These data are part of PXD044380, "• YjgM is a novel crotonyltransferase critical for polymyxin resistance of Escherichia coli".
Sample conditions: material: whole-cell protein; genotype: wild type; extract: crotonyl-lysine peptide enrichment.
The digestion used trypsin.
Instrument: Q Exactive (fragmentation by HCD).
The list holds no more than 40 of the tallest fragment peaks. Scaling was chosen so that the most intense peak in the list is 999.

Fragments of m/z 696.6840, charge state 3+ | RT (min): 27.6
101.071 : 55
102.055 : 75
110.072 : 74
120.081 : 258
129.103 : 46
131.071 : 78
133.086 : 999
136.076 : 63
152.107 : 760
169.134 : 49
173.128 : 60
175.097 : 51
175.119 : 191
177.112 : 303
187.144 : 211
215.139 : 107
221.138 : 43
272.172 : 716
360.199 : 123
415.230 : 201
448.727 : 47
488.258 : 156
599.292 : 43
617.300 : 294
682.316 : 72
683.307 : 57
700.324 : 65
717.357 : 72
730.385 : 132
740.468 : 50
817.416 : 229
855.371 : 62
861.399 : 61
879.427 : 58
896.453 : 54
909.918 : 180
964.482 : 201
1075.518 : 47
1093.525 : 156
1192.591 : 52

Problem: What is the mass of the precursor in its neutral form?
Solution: Using (m/z − 1.00728) × 3, the mass is 2087.030 Da.

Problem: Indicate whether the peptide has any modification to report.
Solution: Yes, specifically crotonylation on K7.

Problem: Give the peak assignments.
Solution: y_1 = 175.119, y_3 = 360.199, y_4 = 488.258, y_5 = 617.300, y_6 = 730.385, y_7 = 817.416, y_8 = 964.482, y_9 = 1093.525, y_10 = 1192.591, b_2 = 215.139, b_6 = 700.324, b_7 = 896.453, b_7++ = 448.727, y_5-H2O = 599.292, y_9-H2O = 1075.518, b_6-H2O = 682.316, b_7-NH3 = 879.427, a_2 = 187.144, imm. Q = 101.071, imm. E = 102.055, imm. F = 120.081

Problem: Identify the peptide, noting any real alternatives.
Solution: TLNENQK[+68.0262]VEFSIEQGQR [0.99]

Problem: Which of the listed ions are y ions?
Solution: y1, y3, y4, y5, y6, y7, y8, y9 and y10.

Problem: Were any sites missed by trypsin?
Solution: Count: 0.

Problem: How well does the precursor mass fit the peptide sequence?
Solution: Calculated m/z 696.6834 implies an error of +0.9 ppm.

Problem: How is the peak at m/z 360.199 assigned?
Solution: You are looking at y_3 at m/z 360.199, which corresponds to the last 3 residues (GQR), charge 1+.